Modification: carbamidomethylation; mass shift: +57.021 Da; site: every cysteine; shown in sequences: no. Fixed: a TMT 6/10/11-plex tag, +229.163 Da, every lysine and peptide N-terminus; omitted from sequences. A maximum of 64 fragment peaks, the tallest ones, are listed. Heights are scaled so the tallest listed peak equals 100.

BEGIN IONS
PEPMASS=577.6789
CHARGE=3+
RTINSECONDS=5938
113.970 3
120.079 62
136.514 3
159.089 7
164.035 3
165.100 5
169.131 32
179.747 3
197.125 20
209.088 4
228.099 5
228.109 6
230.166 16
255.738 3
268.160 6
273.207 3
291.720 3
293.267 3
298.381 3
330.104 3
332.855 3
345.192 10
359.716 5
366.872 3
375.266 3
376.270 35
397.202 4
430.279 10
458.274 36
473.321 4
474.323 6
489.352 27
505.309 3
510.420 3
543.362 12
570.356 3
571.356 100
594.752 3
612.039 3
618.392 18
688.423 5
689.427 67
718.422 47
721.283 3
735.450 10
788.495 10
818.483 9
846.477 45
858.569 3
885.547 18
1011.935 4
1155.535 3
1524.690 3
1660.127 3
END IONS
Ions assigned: 376.270 y1 +K, 489.352 y2 +L, 618.392 y3 +E, 689.427 y4 +A, 788.495 y5 +V, 885.547 y6 +P, 345.192 b1 +D, 458.274 b2 +L, 571.356 b3 +L, 718.422 b4 +F, 846.477 b5 +Q, 430.279 a2, 543.362 a3, 818.483 a5, 169.131 internal PV-CO, 197.125 internal PV, 268.160 internal PVA, 397.202 internal PVAE, 120.079 imm(F), 230.166 whole tag
Hits:
- DLLFQPVAELK	0.99
Modified residues: only the fixed ones | Calculated monoisotopic mass: 1730.0384 Da | Precursor mass error: -13.6 ppm | Bonds covered: 10 of 10 | Protein: ATP-dependent 6-phosphofructokinase, platelet type (Pfkp, Q9WUA3) | Protein positions: 725-735

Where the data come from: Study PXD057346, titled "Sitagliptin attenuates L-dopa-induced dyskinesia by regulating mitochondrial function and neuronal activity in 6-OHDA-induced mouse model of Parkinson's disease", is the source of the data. Species sampled: Mus musculus. The sample: run type: fraction series; material: striatum; mixed conditions: vehicle + L-dopa and sitagliptin + L-dopa; fraction: fraction 11. Proteins were digested with trypsin. The mass spectrometer used was Orbitrap Exploris 240, with HCD as the fragmentation method.